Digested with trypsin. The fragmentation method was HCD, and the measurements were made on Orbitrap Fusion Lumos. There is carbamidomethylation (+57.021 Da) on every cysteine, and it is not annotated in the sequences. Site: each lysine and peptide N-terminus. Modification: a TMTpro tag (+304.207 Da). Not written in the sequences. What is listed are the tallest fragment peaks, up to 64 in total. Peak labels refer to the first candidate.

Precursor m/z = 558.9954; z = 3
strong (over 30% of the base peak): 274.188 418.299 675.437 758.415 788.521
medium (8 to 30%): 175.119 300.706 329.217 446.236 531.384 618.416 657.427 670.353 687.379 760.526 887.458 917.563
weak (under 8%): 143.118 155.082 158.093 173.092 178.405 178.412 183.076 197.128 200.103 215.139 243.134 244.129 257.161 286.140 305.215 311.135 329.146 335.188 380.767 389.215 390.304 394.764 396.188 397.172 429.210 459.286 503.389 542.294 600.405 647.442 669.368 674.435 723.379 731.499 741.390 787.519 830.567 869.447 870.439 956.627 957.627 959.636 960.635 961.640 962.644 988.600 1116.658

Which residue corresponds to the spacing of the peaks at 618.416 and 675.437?
Peak-to-peak difference 57.021; matches glycine (G), residue mass 57.021.

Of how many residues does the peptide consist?
13 amino acid residues.

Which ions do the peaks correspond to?
175.119: y1, 274.188: y2, 389.215: y3, 446.236: y4, 687.379: y6, 758.415: y7, 887.458: y8, 418.299: b1, 531.384: b2, 618.416: b3, 675.437: b4, 788.521: b5, 917.563: b6, 988.600: b7, 1116.658: b8, 158.093: y1-17, 257.161: y2-17, 429.210: y4-17, 542.294: y5-17, 669.368: y6-18, 670.353: y6-17, 335.188: y6-18^2, 741.390: y7-17, 869.447: y8-18, 870.439: y8-17, 600.405: b3-18, 657.427: b4-18, 390.304: a1, 503.389: a2, 647.442: a4, 760.526: a5, 200.103: internal-AQ, 215.139: internal-IE-28, 243.134: internal-IE, 286.140: internal-LGD, 311.135: internal-EAQ-18, 329.146: internal-EAQ, 305.215: cleaved tag

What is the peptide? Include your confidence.
LISGIEAQLGDVR (0.99)

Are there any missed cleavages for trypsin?
No site was missed.

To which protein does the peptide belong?
Keratin, type I cytoskeletal 19 (KRT19, P08727), residues 341 to 353.

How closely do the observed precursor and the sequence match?
Compared with the calculated m/z (558.9952), the error amounts to +0.4 ppm.